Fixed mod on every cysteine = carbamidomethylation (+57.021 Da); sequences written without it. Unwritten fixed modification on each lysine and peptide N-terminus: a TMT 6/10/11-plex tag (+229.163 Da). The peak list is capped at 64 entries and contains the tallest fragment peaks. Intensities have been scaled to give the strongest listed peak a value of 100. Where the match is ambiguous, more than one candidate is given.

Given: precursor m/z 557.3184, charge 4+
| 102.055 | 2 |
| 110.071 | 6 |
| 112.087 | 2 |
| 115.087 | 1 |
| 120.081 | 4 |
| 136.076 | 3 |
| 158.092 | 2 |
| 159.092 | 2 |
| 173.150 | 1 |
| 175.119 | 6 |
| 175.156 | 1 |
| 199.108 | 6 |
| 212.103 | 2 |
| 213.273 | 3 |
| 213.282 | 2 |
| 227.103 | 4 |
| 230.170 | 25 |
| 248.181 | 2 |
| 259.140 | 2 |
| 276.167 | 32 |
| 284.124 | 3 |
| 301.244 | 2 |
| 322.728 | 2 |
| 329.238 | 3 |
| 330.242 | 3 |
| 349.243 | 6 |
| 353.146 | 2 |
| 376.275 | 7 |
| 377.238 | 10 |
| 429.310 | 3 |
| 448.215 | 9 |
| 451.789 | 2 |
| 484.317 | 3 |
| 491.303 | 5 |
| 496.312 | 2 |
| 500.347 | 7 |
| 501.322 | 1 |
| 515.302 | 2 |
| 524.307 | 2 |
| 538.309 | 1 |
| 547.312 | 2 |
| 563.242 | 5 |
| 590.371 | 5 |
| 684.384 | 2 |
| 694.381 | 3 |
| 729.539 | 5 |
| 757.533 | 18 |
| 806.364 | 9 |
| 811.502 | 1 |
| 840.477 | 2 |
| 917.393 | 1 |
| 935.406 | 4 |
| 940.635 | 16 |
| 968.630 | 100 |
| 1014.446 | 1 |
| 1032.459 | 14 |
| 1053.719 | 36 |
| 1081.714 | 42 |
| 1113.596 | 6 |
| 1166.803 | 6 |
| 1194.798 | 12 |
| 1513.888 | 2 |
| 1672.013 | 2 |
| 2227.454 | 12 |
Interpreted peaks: {"y1 +R": 175.119, "y2 +T": 276.167, "y4 +GD": 448.215, "y5 +D": 563.242, "y8 +GSV": 806.364, "y9 +E": 935.406, "y10 +P": 1032.459, "b2(2+) +GK": 322.728, "b3 +I": 757.533, "b5 +PN": 968.630, "b6 +L": 1081.714, "b7 +L": 1194.798, "y1-NH3": 158.092, "y2-NH3": 259.140, "y9-H2O": 917.393, "y10-H2O": 1014.446, "a3": 729.539, "a5": 940.635, "a6": 1053.719, "a7": 1166.803, "internal PE-CO": 199.108, "internal PN": 212.103, "internal PE": 227.103, "internal PEG": 284.124, "Imm-E": 102.055, "Imm-R-NH3": 112.087, "tag ion": 230.170}
Shortlist:
1. GKIPNLLPEGSVDGDTR (99%)
Mods: only the fixed ones
Formula: C91[13C]8H166N24[15N]2O31
Matched intensity: 75%
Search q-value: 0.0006
Species: Homo sapiens
Order not fixed by the main ion series: G1-K2, P4-N5, G10-V12, G14-D15

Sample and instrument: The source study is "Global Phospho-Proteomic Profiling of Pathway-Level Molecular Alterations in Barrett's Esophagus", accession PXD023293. This one is from Homo sapiens. Sample conditions: material: esophageal biopsy; multiplexed: Barrett's esophagus, paired adjacent normal and non-Barrett's control biopsies. The peptides result from digestion with trypsin. MS instrument: Q Exactive HF-X. Note that fragments of known charge are reported as if singly charged.